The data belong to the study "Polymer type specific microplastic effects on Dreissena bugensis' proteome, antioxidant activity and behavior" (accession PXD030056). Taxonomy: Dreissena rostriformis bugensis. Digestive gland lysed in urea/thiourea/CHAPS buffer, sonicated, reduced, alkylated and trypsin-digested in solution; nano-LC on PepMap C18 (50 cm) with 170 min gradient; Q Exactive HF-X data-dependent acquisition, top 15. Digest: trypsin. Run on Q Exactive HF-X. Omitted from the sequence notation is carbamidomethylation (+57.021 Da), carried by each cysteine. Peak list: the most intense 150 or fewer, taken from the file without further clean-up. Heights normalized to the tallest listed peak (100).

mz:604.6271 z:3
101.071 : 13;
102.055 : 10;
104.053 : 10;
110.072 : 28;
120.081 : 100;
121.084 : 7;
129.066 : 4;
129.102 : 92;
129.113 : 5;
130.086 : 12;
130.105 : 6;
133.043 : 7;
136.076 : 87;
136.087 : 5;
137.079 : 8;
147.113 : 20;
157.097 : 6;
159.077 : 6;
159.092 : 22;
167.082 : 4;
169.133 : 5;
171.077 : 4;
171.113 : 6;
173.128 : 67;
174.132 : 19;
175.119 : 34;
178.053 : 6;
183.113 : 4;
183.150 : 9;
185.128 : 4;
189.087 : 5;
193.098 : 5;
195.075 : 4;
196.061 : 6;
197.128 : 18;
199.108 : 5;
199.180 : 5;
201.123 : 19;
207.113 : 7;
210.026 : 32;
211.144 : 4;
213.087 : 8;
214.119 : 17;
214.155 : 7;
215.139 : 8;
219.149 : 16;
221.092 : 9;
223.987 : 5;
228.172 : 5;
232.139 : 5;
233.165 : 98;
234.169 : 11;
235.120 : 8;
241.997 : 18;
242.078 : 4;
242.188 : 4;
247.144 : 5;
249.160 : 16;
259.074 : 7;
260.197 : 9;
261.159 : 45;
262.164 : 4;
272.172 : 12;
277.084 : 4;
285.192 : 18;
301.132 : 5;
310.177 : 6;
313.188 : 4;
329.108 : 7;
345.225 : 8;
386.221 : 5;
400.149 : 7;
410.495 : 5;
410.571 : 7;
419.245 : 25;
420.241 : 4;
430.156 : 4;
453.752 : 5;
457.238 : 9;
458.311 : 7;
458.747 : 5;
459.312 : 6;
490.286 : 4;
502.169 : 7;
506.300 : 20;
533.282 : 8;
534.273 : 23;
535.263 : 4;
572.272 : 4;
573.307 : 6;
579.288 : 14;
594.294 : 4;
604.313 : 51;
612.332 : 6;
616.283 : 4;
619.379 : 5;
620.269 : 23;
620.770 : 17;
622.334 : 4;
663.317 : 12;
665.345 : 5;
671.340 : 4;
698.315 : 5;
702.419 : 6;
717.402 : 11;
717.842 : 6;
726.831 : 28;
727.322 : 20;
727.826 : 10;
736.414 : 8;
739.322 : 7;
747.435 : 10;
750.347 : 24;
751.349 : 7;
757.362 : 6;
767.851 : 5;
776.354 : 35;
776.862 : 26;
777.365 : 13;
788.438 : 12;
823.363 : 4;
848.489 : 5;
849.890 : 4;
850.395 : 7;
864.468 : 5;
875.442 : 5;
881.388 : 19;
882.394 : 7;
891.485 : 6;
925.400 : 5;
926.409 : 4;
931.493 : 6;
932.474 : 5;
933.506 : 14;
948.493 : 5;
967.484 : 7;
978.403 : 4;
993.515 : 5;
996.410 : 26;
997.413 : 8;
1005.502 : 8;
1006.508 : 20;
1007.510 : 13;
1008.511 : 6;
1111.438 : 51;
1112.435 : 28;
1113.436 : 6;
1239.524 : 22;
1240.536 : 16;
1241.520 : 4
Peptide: LFVGGVKDDMSEDMIR (high, 99%)
Modifications: none
Calculated monoisotopic mass: 1810.8594 Da
Explained intensity: 42%
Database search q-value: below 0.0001
From protein: RRM domain-containing protein (DPMN_017848, A0A9D4S7U8)
Measured neutral mass: 1810.859 Da
Order taken from the database: G5-V6, M14-I15
Fragment ions: 175.119 y1, 419.245 y3, 534.273 y4, 663.317 y5, 750.347 y6, 881.388 y7, 996.410 y8, 1111.438 y9, 1239.524 y10, 620.269 y10 2+, 698.315 y12 2+, 726.831 y13 2+, 776.354 y14 2+, 849.890 y15 2+, 261.159 b2, 931.493 b9, 978.403 y8-H2O, 767.851 y14-NH3 2+, 457.238 b9-H2O 2+, 233.165 a2, 214.119 internal VGG, 285.192 internal GVK, 313.188 internal VGGV, 102.055 imm(E), 104.053 imm(M), 120.081 imm(F), 129.113 imm(R), 121.084 imm(F) 13C, 234.169 a2 13C, 262.164 b2 13C, 620.770 y10 2+ 13C, 751.349 y6 13C, 776.862 y14 2+ 13C, 777.365 y14 2+ 13C2, 850.395 y15 2+ 13C, 882.394 y7 13C, 997.413 y8 13C, 1112.435 y9 13C, 1113.436 y9 13C2, 1240.536 y10 13C